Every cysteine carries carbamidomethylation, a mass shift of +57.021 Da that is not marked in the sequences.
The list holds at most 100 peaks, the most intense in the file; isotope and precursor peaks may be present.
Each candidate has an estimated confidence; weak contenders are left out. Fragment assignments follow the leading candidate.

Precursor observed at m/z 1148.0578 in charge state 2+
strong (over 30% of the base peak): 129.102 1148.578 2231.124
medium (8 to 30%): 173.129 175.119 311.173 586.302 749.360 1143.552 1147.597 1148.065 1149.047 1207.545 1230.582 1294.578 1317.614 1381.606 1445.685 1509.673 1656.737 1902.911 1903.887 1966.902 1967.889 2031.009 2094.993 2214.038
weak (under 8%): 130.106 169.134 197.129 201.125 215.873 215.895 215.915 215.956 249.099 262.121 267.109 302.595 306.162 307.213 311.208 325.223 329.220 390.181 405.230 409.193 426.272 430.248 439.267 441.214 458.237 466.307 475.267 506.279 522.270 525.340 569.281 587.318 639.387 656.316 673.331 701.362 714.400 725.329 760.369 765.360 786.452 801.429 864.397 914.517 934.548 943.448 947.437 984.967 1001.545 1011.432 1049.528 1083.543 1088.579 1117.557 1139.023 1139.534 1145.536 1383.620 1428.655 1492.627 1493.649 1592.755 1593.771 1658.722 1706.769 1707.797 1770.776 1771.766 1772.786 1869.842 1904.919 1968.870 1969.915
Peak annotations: 175.12 [y1 +R]; 306.16 [y2 +M]; 405.23 [y3 +V]; 506.28 [y4 +T]; 749.36 [y6 +NE]; 864.40 [y7 +D]; 1011.43 [y8 +M[Oxidation]]; 1207.55 [y10 +PV]; 1294.58 [y11 +S]; 1381.61 [y12 +S]; 1509.67 [y13 +Q]; 1656.74 [y14 +F]; 1770.78 [y15 +N]; 1869.84 [y16 +V]; 1966.90 [y17 +P]; 2094.99 [y18 +K]; 201.13 [b2 +SI]; 329.22 [b3 +K]; 426.27 [b4 +P]; 525.34 [b5 +V]; 639.39 [b6 +N]; 786.45 [b7 +F]; 914.52 [b8 +Q]; 1001.55 [b9 +S]; 1088.58 [b10 +S]; 1143.55 [y10-CH4SO]; 1230.58 [y11-CH4SO]; 1317.61 [y12-CH4SO]; 1492.63 [y13-NH3]; 1902.91 [y17-CH4SO]; 2031.01 [y18-CH4SO]; 311.21 [b3-H2O]; 765.36 [b14-NH3++]; 173.13 [a2]; 1148.07 [precursor++]; 311.17 [internal PVN]; 325.22 [internal KPV]; 390.18 [internal NFQ]; 439.27 [internal KPVN]; 458.24 [internal PVNF]; 586.30 [internal PVNFQ]; 673.33 [internal PVNFQS]; 1771.77 [y15 M+1]; 1967.89 [y17 M+1]
Top hit: SIKPVNFQSSPVM[Oxidation]DNETVMR (firm)
Molecular formula: C97H159N27O33S2 | Backbone bonds with an ion: 16 of 19 | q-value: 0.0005 | Protein match: glutamate synthase (ferredoxin) (LOC100827937, I1GRK9) | Location: 519-538 | Taxon: Brachypodium distachyon | Precursor neutral mass: 2294.101 Da

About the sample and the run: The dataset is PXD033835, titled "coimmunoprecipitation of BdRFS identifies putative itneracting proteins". The sample material stems from Brachypodium distachyon. The sample: material: leaf; health: healthy; extract: co-immunoprecipitation eluate, in-gel trypsin digest. Proteolysis: trypsin. Instrument = Q Exactive HF. Peaks come from MaxQuant's processed lists, in which most multiply charged fragments are given as 1+.